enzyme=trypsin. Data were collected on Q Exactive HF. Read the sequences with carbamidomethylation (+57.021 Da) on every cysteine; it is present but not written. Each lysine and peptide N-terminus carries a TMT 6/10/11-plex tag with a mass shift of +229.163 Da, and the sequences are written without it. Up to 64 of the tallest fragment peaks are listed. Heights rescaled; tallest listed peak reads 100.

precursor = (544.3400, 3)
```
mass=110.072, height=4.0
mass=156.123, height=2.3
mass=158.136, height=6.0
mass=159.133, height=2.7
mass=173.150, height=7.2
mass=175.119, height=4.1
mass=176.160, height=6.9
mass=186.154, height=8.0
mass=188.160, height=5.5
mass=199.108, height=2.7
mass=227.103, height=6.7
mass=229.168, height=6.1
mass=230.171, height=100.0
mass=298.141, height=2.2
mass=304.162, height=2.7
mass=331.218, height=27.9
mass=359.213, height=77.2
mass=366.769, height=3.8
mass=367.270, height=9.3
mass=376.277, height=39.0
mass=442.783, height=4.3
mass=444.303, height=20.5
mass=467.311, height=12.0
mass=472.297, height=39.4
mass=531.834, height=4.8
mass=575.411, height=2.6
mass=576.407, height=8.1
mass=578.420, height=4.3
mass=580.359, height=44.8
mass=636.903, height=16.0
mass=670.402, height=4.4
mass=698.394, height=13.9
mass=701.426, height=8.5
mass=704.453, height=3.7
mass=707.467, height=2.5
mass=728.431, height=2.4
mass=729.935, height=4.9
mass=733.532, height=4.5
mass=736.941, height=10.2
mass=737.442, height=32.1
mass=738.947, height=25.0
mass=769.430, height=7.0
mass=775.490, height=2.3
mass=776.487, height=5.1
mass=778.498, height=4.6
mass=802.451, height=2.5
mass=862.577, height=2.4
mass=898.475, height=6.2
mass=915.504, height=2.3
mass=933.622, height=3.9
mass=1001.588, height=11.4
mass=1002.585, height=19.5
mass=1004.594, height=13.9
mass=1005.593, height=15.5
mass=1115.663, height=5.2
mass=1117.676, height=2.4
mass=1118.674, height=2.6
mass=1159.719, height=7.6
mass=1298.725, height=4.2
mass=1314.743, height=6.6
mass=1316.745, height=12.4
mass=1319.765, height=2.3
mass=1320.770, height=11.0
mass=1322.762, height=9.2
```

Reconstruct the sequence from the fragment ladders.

The precursor at m/z 544.3400, charge 3+, has a neutral mass of 1629.998 Da.

Here is the y series, read from the C-terminus and starting from water plus a proton (19.018):
y1 376.277: +357.259 = K(+229.16)
y2 733.532: +357.255 = K(+229.16)
y3 862.577: +129.045 = E
y4 933.622: +71.045 = A
y6 1159.719: +226.097 = a gap (could be E + P, in either order)
How far from the last y ion to MH+? 471.29 = a gap (could be E + L/I, after taking off the terminal +229.16, in either order)

Stepping through the b ions from the N-terminus, beginning from a proton (1.007):
b1 359.213: +358.206 = E with the terminal +229.16
b2 472.297: +113.084 = L/I
b4 698.394: +226.097 = a gap (could be E + P, in either order)
b5 769.430: +71.036 = A
b6 898.475: +129.045 = E
From the last b ion to the whole peptide (MH+ - H2O): 714.52 = maybe K(+229.16) + K(+229.16)

That gives EL<226.097>AEKK; these steps do not settle the rest. I and L are not distinguished.

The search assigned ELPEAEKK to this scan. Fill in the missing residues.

Gap 226.097 -> PE (226.095)
Whole peptide: calculated 1629.991 Da, measured 1629.998.

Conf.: 99%
Fragment matches: internal-PE-CO 199.108, internal-PE 227.103, whole tag 230.171, internal-PEA 298.141, a1 331.218, b1 359.213, y2^2 367.270, y1 376.277, a2 444.303, y4^2 467.311, b2 472.297, y5^2 531.834, y6^2 580.359, y7^2 636.903, a4 670.402, b4 698.394, y2 733.532, b5 769.430, y3 862.577, b6 898.475, y4 933.622, y6 1159.719